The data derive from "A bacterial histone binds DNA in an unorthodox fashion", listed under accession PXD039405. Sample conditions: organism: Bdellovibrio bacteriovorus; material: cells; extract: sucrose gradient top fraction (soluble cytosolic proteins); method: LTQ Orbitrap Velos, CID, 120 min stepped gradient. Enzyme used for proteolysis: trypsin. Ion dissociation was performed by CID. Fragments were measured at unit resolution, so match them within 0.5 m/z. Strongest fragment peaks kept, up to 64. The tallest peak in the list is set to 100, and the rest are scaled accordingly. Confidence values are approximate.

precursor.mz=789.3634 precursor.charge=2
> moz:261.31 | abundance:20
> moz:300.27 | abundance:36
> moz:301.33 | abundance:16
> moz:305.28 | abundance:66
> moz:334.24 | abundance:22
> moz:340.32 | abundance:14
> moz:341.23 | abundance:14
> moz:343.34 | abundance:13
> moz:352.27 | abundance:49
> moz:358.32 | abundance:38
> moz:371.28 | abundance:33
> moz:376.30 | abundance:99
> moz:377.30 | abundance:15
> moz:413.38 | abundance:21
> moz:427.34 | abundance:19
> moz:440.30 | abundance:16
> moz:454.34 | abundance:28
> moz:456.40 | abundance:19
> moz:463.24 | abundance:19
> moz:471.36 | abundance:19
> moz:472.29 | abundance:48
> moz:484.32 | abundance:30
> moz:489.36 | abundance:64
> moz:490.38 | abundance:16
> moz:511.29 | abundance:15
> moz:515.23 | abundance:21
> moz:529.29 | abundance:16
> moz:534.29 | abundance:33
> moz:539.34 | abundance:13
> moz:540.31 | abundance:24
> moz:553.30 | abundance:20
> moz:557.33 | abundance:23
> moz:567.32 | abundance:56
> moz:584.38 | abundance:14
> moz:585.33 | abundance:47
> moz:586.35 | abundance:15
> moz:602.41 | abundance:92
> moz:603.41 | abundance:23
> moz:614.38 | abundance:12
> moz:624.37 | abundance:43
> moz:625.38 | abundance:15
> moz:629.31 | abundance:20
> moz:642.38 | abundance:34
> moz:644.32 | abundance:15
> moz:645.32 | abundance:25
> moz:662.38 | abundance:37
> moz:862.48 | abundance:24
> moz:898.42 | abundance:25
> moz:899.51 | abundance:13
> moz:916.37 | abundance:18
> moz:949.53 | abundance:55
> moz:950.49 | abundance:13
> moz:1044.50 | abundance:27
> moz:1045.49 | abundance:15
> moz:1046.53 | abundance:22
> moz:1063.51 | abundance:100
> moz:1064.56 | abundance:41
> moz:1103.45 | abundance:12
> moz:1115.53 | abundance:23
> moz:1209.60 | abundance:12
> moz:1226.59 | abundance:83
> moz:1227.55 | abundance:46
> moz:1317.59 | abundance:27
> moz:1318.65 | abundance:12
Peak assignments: 261.31 y2 +NK, 376.30 y3 +D, 463.24 y4 +S, 534.29 y5 +A, 662.38 y6 +Q, 862.48 y8 +TV, 949.53 y9 +S, 1063.51 y10 +N, 1226.59 y11 +Y, 352.27 b3 +DVH, 515.23 b4 +Y, 629.31 b5 +N, 916.37 b8 +STV, 1044.50 b9 +Q, 1115.53 b10 +A, 1317.59 b12 +SD, 644.32 y6-H2O, 645.32 y6-NH3, 1046.53 y10-NH3, 1209.60 y11-NH3, 334.24 b3-H2O, 898.42 b8-H2O, 377.30 y3 isotope, 899.51 b8-H2O isotope, 950.49 y9 isotope, 1064.56 y10 isotope, 1227.55 y11 isotope, 1318.65 b12 isotope
Candidates, best first:
1. DVHYNSTVQASDNK - almost certain, 99%
PTMs: none; Calculated mass: 1576.7118 Da; Precursor mass error: +0.3 ppm; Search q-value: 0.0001; Protein match: VWFA domain-containing protein (Bd0625, Q6MQ58); Observed mass: 1576.712 Da; Order taken from the database: D1-H3, T7-V8, N13-K14